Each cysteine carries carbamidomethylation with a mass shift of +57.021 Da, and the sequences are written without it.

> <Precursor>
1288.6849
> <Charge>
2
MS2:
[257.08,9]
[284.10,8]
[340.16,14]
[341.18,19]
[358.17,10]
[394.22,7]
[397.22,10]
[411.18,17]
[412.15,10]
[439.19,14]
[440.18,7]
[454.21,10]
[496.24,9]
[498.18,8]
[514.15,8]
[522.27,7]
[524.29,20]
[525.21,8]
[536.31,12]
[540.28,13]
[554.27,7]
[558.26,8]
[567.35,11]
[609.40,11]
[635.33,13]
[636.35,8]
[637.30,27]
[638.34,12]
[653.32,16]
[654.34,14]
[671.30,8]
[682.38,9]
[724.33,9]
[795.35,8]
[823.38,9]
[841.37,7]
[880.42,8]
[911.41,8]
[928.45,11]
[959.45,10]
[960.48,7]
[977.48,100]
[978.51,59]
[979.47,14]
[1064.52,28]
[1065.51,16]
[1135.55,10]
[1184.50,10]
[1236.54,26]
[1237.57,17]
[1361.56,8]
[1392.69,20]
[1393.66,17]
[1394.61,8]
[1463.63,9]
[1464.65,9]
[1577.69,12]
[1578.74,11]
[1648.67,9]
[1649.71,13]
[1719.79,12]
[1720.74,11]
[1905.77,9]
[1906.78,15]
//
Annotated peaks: 257.08: b3, 340.16: b4-H2O, 341.18: y2, 358.17: b4, 439.19: b5-H2O, 454.21: y3, 540.28: b6-H2O, 558.26: b6, 567.35: y4, 653.32: b7-H2O, 671.30: b7, 682.38: y5, 880.42: y7, 911.41: b9-NH3, 928.45: b9, 959.45: y8-H2O, 977.48: y8, 978.51: y8 13C, 1064.52: y9, 1065.51: y9 13C, 1135.55: y10, 1184.50: b12, 1236.54: y11, 1237.57: y11 13C, 1392.69: y13, 1393.66: y13 13C, 1463.63: y14, 1464.65: y14 13C, 1577.69: y15, 1578.74: y15 13C, 1648.67: y16, 1719.79: y17, 1720.74: y17 13C
Interpretation: AGQTVTIWAANAGVTASPPTDLIWK[+8.0142] - 99%
Mods: a heavy SILAC label on K25
Calculated monoisotopic mass: 2575.3526 Da
Precursor error: +1.0 ppm
Intensity explained: 63%
Bonds covered: 18 of 24
Protein's organism: Homo sapiens
Precursor neutral mass: 2575.355 Da
Residues whose order the peaks leave open: A1-Q3, V5-T6, G13-V14, P19-T20, W24-K25

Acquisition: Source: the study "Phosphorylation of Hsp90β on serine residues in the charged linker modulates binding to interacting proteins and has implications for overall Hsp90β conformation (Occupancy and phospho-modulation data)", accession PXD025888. This sample is of Homo sapiens origin. Acquisition was done on Orbitrap Fusion. Fragment m/z values are accurate only to about 0.5.